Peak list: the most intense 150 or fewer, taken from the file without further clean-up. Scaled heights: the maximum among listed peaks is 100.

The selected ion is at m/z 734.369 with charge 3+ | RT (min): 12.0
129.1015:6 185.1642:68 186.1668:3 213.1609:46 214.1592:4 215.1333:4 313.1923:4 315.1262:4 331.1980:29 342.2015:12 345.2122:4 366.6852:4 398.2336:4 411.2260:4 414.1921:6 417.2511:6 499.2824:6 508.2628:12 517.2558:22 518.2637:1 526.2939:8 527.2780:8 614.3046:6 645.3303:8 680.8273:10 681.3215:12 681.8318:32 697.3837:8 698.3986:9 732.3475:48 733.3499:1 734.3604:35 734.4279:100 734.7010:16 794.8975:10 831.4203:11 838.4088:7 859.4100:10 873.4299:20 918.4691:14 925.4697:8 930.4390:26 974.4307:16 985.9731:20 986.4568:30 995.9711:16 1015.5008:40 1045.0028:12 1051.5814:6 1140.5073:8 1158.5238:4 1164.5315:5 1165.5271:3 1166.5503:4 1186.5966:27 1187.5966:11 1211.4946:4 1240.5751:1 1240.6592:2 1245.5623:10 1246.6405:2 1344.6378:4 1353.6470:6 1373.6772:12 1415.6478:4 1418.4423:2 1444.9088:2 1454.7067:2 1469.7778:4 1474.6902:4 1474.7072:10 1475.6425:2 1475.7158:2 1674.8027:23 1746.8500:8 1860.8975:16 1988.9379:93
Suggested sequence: LVENASLTKDDPSVSQGEPSK, confident
PTMs: none
Theoretical neutral mass: 2200.0859 Da
Bond coverage: 15 of 20
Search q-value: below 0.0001
Precursor neutral mass: 2200.085 Da
Order not fixed by the main ion series: L1-V2, G17-E18, P19-K21
Explained peaks: 1988.9379 y19; 185.1642 a2; 732.3475 y7; 213.1609 b2; 1015.5008 y10; 986.4568 y19-NH3++; 331.1980 y3; 1186.5966 b11; 930.4390 y18++; 1674.8027 y16; 517.2558 y5; 873.4299 y17++; 985.9731 y19-H2O++; 918.4691 y9; 342.2015 b3; 508.2628 y10++; 1373.6772 y13; 831.4203 y8; 1187.5966 b11 iso1; 1245.5623 y12; 1474.7072 y14; 527.2780 b5; 645.3303 y6; 129.1015 y1-H2O; 614.3046 b6; 1353.6470 b13-NH3; 313.1923 y3-H2O; 366.6852 y7++; 186.1668 a2 iso1; 1475.7158 y14 iso1; 518.2637 y5 iso1; 733.3499 y7 iso1

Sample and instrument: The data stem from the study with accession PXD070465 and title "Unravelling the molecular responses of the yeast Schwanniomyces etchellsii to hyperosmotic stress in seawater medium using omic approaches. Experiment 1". Sample details: organism: Schwanniomyces etchellsii; strain: CECT 11406; material: yeast cells. Protease used: trypsin. The spectra were recorded on TripleTOF 6600+.